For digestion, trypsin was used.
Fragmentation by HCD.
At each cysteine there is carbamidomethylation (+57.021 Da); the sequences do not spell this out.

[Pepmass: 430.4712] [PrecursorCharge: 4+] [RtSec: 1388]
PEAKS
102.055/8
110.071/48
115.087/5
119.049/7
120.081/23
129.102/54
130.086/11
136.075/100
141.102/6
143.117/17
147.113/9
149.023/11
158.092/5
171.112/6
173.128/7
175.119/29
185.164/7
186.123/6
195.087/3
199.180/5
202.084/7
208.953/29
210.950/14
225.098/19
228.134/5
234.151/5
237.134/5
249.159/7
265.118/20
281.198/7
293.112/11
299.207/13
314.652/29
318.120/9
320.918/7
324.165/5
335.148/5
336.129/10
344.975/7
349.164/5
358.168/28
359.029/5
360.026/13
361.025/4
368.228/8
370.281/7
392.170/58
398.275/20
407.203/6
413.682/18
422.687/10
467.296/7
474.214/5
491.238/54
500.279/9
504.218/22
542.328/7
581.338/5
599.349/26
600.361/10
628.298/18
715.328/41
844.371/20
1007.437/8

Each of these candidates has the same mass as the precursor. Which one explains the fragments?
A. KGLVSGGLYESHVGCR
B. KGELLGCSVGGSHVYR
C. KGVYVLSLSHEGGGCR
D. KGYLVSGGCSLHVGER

A, namely KGLVSGGLYESHVGCR.

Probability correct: 99%
Peak annotations: immonium E (102.055), immonium H (110.071), immonium Y (136.075), b(3)-H2O 2+ (141.102), int. GL-CO (143.117), y(1)-NH3 (158.092), int. GL (171.112), y(1) (175.119), b(2) (186.123), int. SH (225.098), int. GGL (228.134), b(5)-H2O 2+ (234.151), int. HV (237.134), int. YE-CO (265.118), b(3)-H2O (281.198), int. YE (293.112), b(3) (299.207), y(5) 2+ (314.652), y(2)-NH3 (318.120), int. SHV (324.165), y(2) (335.148), y(6)-H2O 2+ (349.164), y(6) 2+ (358.168), a(4) (370.281), y(3) (392.170), b(4) (398.275), y(7)-H2O 2+ (413.682), y(7) 2+ (422.687), b(5)-H2O (467.296), y(4)-NH3 (474.214), y(4) (491.238), y(8) 2+ (504.218), b(6) (542.328), b(7)-H2O (581.338), b(7) (599.349), y(5) (628.298), y(6) (715.328), y(7) (844.371), y(8) (1007.437)